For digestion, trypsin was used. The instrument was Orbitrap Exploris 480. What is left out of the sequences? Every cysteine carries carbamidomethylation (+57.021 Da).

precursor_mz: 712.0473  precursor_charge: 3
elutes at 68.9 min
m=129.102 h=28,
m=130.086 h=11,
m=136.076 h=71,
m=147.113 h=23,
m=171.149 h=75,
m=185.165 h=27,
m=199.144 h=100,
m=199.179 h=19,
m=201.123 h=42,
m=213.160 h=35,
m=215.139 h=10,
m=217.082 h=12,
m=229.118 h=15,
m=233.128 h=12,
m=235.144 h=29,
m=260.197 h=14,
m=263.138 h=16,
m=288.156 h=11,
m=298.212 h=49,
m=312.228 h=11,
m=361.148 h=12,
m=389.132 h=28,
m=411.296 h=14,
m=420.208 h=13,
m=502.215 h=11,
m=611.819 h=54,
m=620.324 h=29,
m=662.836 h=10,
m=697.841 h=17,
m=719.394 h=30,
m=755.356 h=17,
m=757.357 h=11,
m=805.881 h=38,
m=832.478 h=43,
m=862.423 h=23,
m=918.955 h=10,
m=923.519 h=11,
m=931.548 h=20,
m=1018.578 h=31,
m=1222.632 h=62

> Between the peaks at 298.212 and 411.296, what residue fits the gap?
The distance between the peaks is 113.084, which fits the residue mass of leucine or isoleucine (L/I), 113.084.

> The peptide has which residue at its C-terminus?
Lysine, K.

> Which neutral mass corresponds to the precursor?
In daltons, 2133.120, from (m/z − 1.00728) × 3.

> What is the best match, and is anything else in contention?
{"VVVLITDGDPSDSDKYGIIK": "99%"}

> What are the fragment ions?
  129.102 y1-H2O
  130.086 y1-NH3
  136.076 imm Y
  147.113 y1
  171.149 a2
  185.165 internal VL-CO
  199.144 b2
  213.160 internal VL
  215.139 internal IT
  217.082 internal TD
  260.197 y2
  298.212 b3
  312.228 internal VVL
  389.132 internal TDGD
  411.296 b4
  611.819 y11++
  697.841 y13++
  755.356 y14++
  805.881 y15++
  862.423 y16++
  923.519 y8
  1222.632 y11
Probable co-eluting peptide: EGGYSVIVSIGESK, charge 2, m/z 712.87; its peaks: y4 420.208, y6 620.324, y7 719.394, y8 832.478, y9 931.548, y10 1018.578